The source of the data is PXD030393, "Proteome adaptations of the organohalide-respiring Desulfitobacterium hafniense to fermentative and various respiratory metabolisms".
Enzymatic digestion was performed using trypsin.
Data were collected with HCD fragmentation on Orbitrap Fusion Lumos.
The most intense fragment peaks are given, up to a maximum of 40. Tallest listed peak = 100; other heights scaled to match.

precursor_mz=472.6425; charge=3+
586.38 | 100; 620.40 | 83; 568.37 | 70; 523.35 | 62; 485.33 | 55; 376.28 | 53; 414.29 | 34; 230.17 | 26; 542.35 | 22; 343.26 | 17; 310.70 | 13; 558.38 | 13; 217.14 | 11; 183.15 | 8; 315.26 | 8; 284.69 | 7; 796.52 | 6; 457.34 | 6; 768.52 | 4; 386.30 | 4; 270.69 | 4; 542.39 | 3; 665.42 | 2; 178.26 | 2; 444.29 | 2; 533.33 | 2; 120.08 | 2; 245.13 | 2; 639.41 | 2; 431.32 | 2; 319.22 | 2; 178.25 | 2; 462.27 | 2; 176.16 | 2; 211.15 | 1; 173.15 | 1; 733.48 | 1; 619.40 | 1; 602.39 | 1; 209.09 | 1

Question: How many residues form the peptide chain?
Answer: 9 residues long.

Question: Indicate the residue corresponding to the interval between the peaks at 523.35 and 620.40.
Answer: Spacing 97.05 -> proline (P), residue mass 97.05.

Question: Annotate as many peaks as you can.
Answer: 376.28 = y1 +K(+229.16) | 523.35 = y2 +F | 620.40 = y3 +P | 310.70 = y3++ | 733.48 = y4 +L | 343.26 = b1 +(+229.16)-L | 414.29 = b2 +A | 485.33 = b3 +A | 586.38 = b4 +T | 796.52 = b6 +PL | 602.39 = y3-H2O | 568.37 = b4-H2O | 665.42 = b5-H2O | 315.26 = a1 | 386.30 = a2 | 457.34 = a3 | 558.38 = a4 | 768.52 = a6 | 183.15 = internal PL-CO | 211.15 = internal PL | 217.14 = internal PF-CO | 245.13 = internal PF | 120.08 = F immonium | 230.17 = cleaved tag

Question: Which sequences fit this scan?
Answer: (+229.16)-LAATPLPFK(+229.16), very high

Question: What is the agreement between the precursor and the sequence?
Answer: Referenced to the computed m/z of 472.6391, the error is +7.3 ppm.

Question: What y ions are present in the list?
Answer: y1, y2, y3 and y4.

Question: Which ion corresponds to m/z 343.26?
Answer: The signal at m/z 343.26 corresponds to b1, namely the first residue (L), charge 1+.

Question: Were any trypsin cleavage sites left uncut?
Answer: None were missed.